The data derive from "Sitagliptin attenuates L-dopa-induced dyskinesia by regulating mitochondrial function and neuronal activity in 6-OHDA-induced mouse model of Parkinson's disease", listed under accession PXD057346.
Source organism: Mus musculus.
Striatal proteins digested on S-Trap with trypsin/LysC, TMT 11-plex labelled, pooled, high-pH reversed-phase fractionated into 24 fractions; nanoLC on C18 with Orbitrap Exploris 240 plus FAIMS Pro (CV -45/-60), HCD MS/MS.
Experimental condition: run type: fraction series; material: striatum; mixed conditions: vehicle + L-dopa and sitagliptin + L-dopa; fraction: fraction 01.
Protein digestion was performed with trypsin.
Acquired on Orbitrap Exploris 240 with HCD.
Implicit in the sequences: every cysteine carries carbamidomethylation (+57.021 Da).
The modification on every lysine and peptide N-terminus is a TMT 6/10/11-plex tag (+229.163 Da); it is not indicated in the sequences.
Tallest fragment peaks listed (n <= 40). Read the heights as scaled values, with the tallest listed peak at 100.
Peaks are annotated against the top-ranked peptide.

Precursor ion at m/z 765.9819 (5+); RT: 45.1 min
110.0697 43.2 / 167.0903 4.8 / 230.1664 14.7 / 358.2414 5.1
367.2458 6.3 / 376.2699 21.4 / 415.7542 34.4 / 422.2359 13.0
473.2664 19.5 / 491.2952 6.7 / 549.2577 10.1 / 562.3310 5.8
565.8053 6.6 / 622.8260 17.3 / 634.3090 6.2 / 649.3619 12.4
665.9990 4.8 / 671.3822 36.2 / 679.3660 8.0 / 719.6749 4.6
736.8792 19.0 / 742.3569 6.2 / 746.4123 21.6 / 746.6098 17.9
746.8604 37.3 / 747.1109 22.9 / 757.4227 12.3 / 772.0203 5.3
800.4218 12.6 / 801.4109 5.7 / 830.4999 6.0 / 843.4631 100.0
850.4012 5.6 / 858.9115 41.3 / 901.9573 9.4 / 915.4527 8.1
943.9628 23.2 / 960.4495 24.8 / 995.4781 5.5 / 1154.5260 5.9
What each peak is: 843.4631 y6+; 110.0697 imm(H); 858.9115 b11++; 671.3822 int PKTD; 415.7542 b3++; 943.9628 b13++; 746.4123 y5+; 376.2699 y1+; 473.2664 b4++; 736.8792 b9++; 622.8260 b7++; 230.1664 cleaved tag; 422.2359 y6++; 649.3619 y4+; 757.4227 y10++; 901.9573 y12++; 915.4527 b12++; 679.3660 b8++; 491.2952 y2+; 565.8053 b6++; 830.4999 b3+; 562.3310 y3+; 850.4012 b11-NH3++; 358.2414 b2++
Best match: QKN[+0.9840]N[+0.9840]GQNLDEDLGHCEPKTDPPSADK
Assignment confidence: strong
Next best: Q[+0.9840]KNN[+0.9840]GQNLDEDLGHCEPKTDPPSADK [very weak]
Positional isomers that this scan does not fully resolve.
Mods: deamidation on N3 and deamidation on N4; Formula: C150[13C]16H265N39[15N]4O57S; Calculated monoisotopic mass: 3824.9298 Da; Precursor mass error: -14.8 ppm; Intensity explained: 73%; Backbone bonds with an ion: 18 of 25; From protein: GrpE protein homolog 1, mitochondrial (Grpel1, Q99LP6); Position in protein: 33-58; Taxon: Mus musculus; Neutral mass: 3824.873 Da